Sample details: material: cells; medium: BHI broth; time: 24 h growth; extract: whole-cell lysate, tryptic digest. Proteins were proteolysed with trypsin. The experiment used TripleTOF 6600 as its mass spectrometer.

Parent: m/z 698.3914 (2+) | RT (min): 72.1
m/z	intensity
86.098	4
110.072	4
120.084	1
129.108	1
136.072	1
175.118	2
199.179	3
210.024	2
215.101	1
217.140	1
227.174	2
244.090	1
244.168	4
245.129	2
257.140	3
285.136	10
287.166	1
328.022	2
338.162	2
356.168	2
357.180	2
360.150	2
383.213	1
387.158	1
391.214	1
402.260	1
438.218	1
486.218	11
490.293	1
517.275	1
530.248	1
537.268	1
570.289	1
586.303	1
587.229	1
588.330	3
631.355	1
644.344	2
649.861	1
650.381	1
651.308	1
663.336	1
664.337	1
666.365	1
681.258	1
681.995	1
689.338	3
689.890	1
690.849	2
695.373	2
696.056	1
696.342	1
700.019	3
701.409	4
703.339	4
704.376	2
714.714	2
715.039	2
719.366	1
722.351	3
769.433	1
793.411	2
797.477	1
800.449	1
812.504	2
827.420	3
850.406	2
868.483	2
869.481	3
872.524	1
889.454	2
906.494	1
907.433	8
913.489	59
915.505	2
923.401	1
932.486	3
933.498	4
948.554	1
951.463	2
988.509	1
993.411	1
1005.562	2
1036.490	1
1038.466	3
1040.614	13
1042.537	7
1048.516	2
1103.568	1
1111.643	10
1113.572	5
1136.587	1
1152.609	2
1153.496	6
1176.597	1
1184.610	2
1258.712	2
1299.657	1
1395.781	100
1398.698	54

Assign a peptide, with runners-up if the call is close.
HFAPAPTAIVFPK
Estimated probability: 0.99
Lower-ranked matches: none found

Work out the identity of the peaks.
| m/z | ion |
|---|---|
| 1395.78 | precursor |
| 1040.61 | y10 |
| 1111.64 | y11 |
| 285.14 | b2 |
| 244.17 | y2 |
| 86.10 | imm(L/I) |
| 110.07 | imm(H) |
| 257.14 | a2 |
| 722.35 | b7 |
| 338.16 | b3-H2O |
| 1152.61 | b11 |
| 1005.56 | b10 |
| 356.17 | b3 |
| 1258.71 | y12 |
| 793.41 | b8 |
| 120.08 | imm(F) |
| 872.52 | y8 |
| 689.89 | precursor-NH3(2+) |
| 906.49 | b9 |
| 490.29 | y4 |

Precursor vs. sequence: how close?
The expected m/z is 698.3928, making the error -2.0 ppm.

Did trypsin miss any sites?
Missed sites: 0.

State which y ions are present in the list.
y2, y4, y8, y10, y11 and y12.